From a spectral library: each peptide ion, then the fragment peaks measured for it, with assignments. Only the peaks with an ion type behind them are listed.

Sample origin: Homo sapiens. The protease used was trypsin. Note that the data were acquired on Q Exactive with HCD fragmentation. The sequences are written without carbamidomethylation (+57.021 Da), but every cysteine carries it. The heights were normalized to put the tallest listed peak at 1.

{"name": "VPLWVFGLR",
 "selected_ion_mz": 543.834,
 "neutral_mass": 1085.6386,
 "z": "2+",
 "mz": [86.097,120.082,159.093,169.134,175.121,183.151,197.131,211.146,494.297,591.362,777.444,890.534],
 "intensity": [1.00,0.15,0.13,0.08,0.07,0.16,0.12,0.09,0.16,0.13,0.21,0.12],
 "ann": ["immonium L/I","immonium F","immonium W","a2","y1","int(PL-CO)","b2","int(PL)","y8^2+","y5","y6","y7"]}
Confidence: 99%